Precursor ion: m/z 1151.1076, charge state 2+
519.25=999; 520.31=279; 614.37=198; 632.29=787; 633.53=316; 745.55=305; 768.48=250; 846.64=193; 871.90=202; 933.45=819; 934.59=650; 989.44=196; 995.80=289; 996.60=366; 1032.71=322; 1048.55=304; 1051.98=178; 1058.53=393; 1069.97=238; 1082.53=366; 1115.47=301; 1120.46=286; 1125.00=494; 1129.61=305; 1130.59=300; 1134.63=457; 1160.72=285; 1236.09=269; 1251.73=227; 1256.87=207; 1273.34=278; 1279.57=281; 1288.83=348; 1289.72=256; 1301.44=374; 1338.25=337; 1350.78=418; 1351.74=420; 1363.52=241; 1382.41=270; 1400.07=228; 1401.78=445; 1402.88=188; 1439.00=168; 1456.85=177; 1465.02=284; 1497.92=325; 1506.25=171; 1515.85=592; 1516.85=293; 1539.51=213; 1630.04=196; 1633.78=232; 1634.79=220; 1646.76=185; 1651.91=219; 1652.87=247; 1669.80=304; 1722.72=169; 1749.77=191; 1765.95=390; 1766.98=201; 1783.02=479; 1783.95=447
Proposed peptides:
1. EGPTSSNLNLQQVSTILPQFK - very high
Modifications: none; Elemental formula: C101H165N27O34; Calculated mass: 2300.2012 Da; Mass error: -0.3 ppm; Intensity explained: 44%; Bonds covered: 12 of 20
Fragment assignments: y4 = 519.25 | y4+i = 520.31 | y5-18 = 614.37 | y5 = 632.29 | y6 = 745.55 | b8-18 = 768.48 | y7 = 846.64 | y15^2 = 871.90 | y8 = 933.45 | y9 = 1032.71 | y19^2 = 1058.53 | y10 = 1160.72 | b12-18 = 1251.73 | y11 = 1288.83 | y11+i = 1289.72 | y12 = 1401.78 | y12+i = 1402.88 | y13 = 1515.85 | y13+i = 1516.85 | b16-18 = 1651.91 | b16-17 = 1652.87 | b16 = 1669.80 | b17 = 1783.02 | b17+i = 1783.95

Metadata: The origin of the sample is Arabidopsis thaliana. The proteins had been digested by trypsin. The experiment used LTQ Orbitrap Velos as its mass spectrometer. The fragment scans are low resolution (about ±0.5 m/z).